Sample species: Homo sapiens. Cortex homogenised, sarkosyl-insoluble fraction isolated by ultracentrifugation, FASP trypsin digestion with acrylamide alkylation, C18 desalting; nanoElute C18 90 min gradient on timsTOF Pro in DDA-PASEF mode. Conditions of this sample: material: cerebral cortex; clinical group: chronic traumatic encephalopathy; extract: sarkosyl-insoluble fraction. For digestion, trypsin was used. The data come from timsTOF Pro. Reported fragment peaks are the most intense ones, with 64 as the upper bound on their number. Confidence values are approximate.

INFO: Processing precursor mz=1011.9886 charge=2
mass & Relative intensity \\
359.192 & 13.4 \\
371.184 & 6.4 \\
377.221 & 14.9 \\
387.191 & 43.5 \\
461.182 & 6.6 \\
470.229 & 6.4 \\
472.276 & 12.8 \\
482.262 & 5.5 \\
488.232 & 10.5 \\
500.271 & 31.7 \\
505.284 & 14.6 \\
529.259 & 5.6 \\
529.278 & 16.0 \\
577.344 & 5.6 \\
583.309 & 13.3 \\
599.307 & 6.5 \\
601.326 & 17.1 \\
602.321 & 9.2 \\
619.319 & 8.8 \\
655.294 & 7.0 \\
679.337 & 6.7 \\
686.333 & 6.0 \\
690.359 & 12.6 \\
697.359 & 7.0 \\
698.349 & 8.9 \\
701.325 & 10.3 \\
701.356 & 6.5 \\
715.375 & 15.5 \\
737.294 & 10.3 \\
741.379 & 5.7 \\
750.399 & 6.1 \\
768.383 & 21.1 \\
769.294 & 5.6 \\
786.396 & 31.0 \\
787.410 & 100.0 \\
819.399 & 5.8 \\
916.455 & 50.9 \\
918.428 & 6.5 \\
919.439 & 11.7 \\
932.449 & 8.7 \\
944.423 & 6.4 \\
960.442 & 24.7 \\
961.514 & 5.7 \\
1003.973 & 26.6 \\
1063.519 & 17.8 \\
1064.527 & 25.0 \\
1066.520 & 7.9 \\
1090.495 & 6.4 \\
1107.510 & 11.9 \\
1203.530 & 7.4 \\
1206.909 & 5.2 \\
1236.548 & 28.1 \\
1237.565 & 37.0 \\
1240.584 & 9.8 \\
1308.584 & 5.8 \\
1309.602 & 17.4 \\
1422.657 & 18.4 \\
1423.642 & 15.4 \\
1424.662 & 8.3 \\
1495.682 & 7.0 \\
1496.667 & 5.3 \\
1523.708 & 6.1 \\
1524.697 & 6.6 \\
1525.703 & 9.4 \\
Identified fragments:
y3	377.221
y4	505.284
y5	619.319
y6	690.359
y7	787.410
y8	916.455
y9	1063.519
y10	1237.565
y11	1308.584
y12	1422.657
y13	1523.708
b4	387.191
b5	500.271
b6	601.326
b7	715.375
b8	786.396
b9	960.442
b10	1107.510
b11	1236.548
b5-H2O	482.262
b6-H2O	583.309
b7-H2O	697.359
b7-NH3	698.349
b8-H2O	768.383
b10-NH3	1090.495
a4	359.192
a5	472.276
a9	932.449
int(TNAC(pam))	461.182
Sequence: SVAEITNAC(pam)FEPANQMVK
P(correct): 99%
Modified residues: propionamide on C9; Explained intensity: 65%; Observed mass: 2021.963 Da